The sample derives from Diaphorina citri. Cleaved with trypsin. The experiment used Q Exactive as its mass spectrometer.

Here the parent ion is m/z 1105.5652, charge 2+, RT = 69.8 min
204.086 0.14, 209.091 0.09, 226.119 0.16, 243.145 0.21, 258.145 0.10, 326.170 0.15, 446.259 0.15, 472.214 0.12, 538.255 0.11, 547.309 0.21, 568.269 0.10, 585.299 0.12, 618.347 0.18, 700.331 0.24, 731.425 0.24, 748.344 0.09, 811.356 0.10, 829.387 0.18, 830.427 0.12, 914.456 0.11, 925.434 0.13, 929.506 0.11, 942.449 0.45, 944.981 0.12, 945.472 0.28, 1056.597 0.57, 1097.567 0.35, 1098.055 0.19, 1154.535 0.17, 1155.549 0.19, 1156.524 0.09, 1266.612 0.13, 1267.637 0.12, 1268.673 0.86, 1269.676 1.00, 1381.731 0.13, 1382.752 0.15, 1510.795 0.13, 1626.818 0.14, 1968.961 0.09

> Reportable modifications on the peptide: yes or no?
None to report.

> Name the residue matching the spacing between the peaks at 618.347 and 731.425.
The observed gap, 113.078, agrees with the residue mass of leucine or isoleucine (L/I), 113.084.

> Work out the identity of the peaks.
446.259 = y4, 547.309 = y5, 618.347 = y6, 731.425 = y7, 1056.597 = y10, 1268.673 = y12, 1510.795 = y14, 243.145 = b2, 472.214 = b4, 585.299 = b5, 700.331 = b6, 942.449 = b8, 1154.535 = b10, 258.145 = y2-H2O, 226.119 = b2-NH3, 568.269 = b5-NH3, 811.356 = b7-H2O, 925.434 = b8-NH3, 914.456 = a8, 326.170 = internal LPD, 1269.676 = y12 M+1

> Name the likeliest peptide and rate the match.
1. NKNDLDELPDPLDLATGLEK (very strong)

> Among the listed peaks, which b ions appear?
b2, b4, b5, b6, b8 and b10.

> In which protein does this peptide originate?
Cytochrome c oxidase subunit 5B, mitochondrial-like isoform X1 (LOC103516448, A0A1S4EK31), residues 36 to 55.

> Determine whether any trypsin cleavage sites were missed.
1, located after K2.

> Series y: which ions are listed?
y4, y5, y6, y7, y10, y12 and y14.